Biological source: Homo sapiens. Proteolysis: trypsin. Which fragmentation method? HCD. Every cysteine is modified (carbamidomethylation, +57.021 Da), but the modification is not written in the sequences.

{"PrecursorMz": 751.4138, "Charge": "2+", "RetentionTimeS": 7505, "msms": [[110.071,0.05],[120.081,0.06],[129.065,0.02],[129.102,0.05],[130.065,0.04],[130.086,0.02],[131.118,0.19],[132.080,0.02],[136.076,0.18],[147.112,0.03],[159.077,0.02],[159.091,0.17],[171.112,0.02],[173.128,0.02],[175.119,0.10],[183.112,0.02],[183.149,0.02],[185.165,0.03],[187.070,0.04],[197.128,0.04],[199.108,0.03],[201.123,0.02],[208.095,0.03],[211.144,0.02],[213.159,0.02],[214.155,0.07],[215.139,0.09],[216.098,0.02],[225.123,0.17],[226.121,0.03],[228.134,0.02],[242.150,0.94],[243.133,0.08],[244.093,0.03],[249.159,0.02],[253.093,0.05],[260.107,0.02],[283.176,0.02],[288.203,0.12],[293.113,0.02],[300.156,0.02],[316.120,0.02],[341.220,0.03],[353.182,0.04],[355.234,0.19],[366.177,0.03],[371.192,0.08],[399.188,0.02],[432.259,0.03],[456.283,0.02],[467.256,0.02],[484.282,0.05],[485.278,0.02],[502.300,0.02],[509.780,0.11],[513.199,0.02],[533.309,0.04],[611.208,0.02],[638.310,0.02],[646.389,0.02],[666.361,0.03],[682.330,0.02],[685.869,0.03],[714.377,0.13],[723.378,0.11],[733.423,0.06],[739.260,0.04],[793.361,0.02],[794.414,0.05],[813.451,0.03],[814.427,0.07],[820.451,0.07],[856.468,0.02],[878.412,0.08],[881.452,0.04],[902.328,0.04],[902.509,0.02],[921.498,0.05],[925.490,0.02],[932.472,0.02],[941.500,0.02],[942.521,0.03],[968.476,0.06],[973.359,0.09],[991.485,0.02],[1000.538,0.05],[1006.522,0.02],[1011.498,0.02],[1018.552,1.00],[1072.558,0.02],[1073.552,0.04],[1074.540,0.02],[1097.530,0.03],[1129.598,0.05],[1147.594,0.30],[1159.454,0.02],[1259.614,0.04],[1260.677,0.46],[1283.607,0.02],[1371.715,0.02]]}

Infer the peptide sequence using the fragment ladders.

The precursor sits at m/z 751.4138 with charge 2+, so the neutral mass is 1500.813 Da.

y series, read from the C-terminus, starting from water plus a proton (19.018):
y1 175.119: +156.101 = R
y2 288.203: +113.084 = L/I
y4 432.259: +144.056 = a gap (could be G + S, in either order)
y5 533.309: +101.050 = T
y6 646.389: +113.080 = L/I
y7 733.423: +87.034 = S
y8 820.451: +87.028 = S
y9 921.498: +101.047 = T
y10 1018.552: +97.054 = P
y11 1147.594: +129.042 = E
y12 1260.677: +113.083 = L/I
Delta mass, final y ion to intact peptide (MH+): 241.14 = a gap (could be L/I + Q, in either order)

The b series is read from the N-terminus and starts from a proton (1.007):
b2 242.150: +241.143 = a gap (could be L/I + Q, in either order)
b3 355.234: +113.084 = L/I
b4 484.282: +129.048 = E

So far the sequence reads {241.143}LEPTSSLT{144.056}LR, with masses in place of the unread parts. L = Leu or Ile.

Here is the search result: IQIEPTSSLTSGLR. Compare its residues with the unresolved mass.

IQ weighs 241.143, for the gap of 241.143.
SG weighs 144.053, for the gap of 144.056.
Total: 1500.815 Da calculated, 1500.813 Da from the precursor.

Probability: 99%
Fragment annotation:
- y1, 175.12
- y2, 288.20
- y4, 432.26
- y5, 533.31
- y6, 646.39
- y7, 733.42
- y8, 820.45
- y9, 921.50
- y10, 1018.55
- y10++, 509.78
- y11, 1147.59
- y12, 1260.68
- b2, 242.15
- b3, 355.23
- b4, 484.28
- y10-H2O, 1000.54
- y13-NH3, 1371.72
- y13-H2O++, 685.87
- b2-NH3, 225.12
- a2, 214.16
- a4, 456.28
- int GL, 171.11
- int SL-CO, 173.13
- int SL-H2O, 183.11
- int LT-H2O, 197.13
- int PT, 199.11
- int SL, 201.12
- int LT, 215.14
- int IE, 243.13
- int QIE-H2O, 353.18
- int QIE, 371.19